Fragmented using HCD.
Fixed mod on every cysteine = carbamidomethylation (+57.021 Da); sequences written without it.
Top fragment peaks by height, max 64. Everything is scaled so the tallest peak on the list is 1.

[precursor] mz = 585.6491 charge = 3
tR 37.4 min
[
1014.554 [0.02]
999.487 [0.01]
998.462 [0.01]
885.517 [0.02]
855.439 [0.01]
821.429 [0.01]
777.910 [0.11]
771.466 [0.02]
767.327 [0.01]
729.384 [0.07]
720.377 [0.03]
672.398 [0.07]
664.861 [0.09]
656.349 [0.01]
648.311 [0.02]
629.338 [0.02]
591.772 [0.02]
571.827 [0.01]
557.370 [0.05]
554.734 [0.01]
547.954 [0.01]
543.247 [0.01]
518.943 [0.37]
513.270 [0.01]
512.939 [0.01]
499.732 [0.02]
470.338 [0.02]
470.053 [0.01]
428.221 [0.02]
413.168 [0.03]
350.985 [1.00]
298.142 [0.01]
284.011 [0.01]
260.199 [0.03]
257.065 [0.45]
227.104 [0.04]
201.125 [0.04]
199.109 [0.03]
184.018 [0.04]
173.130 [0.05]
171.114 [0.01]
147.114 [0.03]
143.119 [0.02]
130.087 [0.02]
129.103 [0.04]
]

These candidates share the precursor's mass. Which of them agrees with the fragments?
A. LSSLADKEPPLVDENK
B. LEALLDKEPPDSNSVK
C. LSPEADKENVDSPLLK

C.

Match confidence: 99%
Explained peaks: y1-H2O = 129.103; y1-NH3 = 130.087; y1 = 147.114; a2 = 173.130; b2 = 201.125; y2 = 260.199; PEA internal = 298.142; PEAD internal = 413.168; y4 = 470.338; y14+++ = 518.943; y15+++ = 547.954; y5 = 557.370; y10++ = 571.827; y11++ = 629.338; y12-NH3++ = 656.349; y12++ = 664.861; y6 = 672.398; y13-H2O++ = 720.377; y13++ = 729.384; y7 = 771.466; y14++ = 777.910; y15++ = 821.429; y8 = 885.517; y9 = 1014.554